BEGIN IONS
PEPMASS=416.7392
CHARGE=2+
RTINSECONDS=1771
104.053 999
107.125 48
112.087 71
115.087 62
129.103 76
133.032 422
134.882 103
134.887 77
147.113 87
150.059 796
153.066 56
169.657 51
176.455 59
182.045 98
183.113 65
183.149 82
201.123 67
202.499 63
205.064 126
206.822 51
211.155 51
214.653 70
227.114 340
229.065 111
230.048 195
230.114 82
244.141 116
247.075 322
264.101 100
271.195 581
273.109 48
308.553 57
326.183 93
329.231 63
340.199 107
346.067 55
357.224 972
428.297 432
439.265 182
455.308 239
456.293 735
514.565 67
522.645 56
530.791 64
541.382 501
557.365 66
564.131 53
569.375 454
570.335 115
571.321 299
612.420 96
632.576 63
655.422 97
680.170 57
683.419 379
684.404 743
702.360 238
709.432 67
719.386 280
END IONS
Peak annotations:
| m/z | ion |
|---|---|
| 104.053 | Imm-M |
| 357.224 | b(3) |
| 150.059 | y(1) |
| 456.293 | b(4) |
| 541.382 | a(5) |
| 569.375 | b(5) |
| 428.297 | a(4) |
| 683.419 | b(6) |
| 247.075 | y(2)-17 |
| 719.386 | y(6) |
| 702.360 | y(6)-17 |
| 439.265 | b(4)-17 |
| 244.141 | internal SR |
| 340.199 | b(3)-17 |
| 264.101 | y(2) |
| 655.422 | a(6) |
| 112.087 | Imm-R-17 |
| 201.123 | b(2) |
| 183.113 | b(2)-18 |
| 329.231 | a(3) |
Candidate peptides:
1. LSRVINM | 99%
Mods: none
Chemical formula: C35H65N11O10S
Calculated monoisotopic mass: 831.4637 Da
Bond coverage: 6 of 6
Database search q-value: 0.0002
Source protein: 26S proteasome non-ATPase regulatory subunit 6 (Psmd6, Q99JI4)
Location: 383-389
Species: Mus musculus
Precursor neutral mass: 831.464 Da

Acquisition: This one is from Mus musculus. Sample details: treatment: germ-free. Peptides were produced with trypsin as the protease. Precursors were fragmented using HCD.